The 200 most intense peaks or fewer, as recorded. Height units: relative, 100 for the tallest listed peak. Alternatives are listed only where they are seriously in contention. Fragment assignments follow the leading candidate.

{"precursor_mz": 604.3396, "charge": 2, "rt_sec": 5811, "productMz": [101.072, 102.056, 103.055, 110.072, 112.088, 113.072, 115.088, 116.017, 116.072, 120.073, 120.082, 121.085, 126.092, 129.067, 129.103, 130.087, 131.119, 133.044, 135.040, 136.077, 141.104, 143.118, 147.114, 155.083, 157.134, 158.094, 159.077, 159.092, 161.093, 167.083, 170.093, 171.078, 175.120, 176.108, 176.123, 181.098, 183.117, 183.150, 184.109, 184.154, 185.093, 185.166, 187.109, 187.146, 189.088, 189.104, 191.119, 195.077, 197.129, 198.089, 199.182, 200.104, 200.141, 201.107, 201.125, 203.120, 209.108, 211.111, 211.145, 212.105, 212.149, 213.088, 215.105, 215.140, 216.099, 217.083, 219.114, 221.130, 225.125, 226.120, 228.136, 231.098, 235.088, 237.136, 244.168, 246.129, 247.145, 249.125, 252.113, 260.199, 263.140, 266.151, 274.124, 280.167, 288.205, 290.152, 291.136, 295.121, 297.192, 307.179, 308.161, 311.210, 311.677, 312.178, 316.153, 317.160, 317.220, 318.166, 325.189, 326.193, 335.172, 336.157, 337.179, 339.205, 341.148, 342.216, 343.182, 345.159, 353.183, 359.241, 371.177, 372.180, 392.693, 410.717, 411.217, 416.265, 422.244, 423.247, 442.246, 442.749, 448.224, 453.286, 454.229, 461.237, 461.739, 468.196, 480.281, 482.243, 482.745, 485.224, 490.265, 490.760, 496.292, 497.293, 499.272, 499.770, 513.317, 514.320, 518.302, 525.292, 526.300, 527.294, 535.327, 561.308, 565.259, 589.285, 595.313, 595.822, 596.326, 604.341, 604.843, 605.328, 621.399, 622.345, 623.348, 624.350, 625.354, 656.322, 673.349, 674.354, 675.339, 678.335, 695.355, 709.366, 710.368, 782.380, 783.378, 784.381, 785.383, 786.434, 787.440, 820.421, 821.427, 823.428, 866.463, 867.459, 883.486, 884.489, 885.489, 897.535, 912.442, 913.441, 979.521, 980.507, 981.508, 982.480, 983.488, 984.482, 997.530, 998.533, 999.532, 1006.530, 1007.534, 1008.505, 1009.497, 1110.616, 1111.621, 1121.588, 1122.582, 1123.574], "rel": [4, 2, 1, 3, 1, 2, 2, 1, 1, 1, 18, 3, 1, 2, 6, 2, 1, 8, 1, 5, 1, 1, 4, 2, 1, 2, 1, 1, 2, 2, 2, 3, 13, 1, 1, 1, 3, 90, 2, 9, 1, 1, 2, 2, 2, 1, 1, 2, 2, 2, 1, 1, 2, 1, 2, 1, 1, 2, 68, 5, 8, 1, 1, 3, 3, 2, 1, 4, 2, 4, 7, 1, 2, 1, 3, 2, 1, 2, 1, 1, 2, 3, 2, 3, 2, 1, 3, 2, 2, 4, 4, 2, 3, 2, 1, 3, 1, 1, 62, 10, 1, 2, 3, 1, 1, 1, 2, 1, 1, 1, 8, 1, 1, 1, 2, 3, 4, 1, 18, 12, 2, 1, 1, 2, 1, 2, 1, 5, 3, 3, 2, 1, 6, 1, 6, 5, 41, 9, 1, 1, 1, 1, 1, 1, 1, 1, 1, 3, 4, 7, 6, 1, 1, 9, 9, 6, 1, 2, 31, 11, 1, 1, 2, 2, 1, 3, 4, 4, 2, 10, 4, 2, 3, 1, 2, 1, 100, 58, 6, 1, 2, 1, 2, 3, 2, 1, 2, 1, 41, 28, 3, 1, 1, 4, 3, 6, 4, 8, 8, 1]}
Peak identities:
  175.120 y1
  288.205 y2
  359.241 y3
  416.265 y4
  513.317 y5
  673.349 y6
  337.179 y6^2+
  786.434 y7
  883.486 y8
  442.246 y8^2+
  997.530 y9
  499.272 y9^2+
  1110.616 y10
  211.145 b2
  325.189 b3
  422.244 b4
  535.327 b5
  695.355 b6
  158.094 y1-NH3
  342.216 y3-NH3
  496.292 y5-NH3
  656.322 y6-NH3
  866.463 y8-NH3
  980.507 y9-NH3
  490.760 y9-NH3^2+
  307.179 b3-H2O
  308.161 b3-NH3
  518.302 b5-NH3
  678.335 b6-NH3
  183.150 a2
  297.192 a3
  595.822 precursor-NH3^2+
  604.341 precursor^2+
  101.072 int. GA-CO
  129.067 int. GA
  155.083 int. PG
  184.109 int. NP-CO
  200.141 int. LN-CO
  212.105 int. NP
  226.120 int. PGA
  228.136 int. LN
  246.129 int. LC(cam)-CO
  274.124 int. LC(cam)
  339.205 int. PGAI
  371.177 int. PLC(cam)
  485.224 int. NPLC(cam)
  112.088 R-NH3 immonium
  133.044 C(cam) immonium
  176.123 y1 iso1
  184.154 a2 iso1
  212.149 b2 iso1
  326.193 b3 iso1
  372.180 int. PLC(cam) iso1
  423.247 b4 iso1
  442.749 y8^2+ iso1
  497.293 y5-NH3 iso1
  499.770 y9^2+ iso1
  514.320 y5 iso1
  596.326 precursor-NH3^2+ iso1
  604.843 precursor^2+ iso1
  674.354 y6 iso1
  787.440 y7 iso1
  867.459 y8-NH3 iso1
  884.489 y8 iso1
  885.489 y8 iso2
  981.508 y9-NH3 iso1
  998.533 y9 iso1
  999.532 y9 iso2
  1111.621 y10 iso1
ID: PLNPLC(cam)PGAIR
Conf.: 99%
Mass error: +8.5 ppm
Protein: Galactose-1-phosphate uridylyltransferase (GALT, P07902)
Residues: 70-80
Order taken from the database: none

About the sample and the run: Species of origin: Homo sapiens. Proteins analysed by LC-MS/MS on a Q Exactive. Recorded for this sample: method: Q Exactive, LC-MS/MS. Fragmentation | HCD.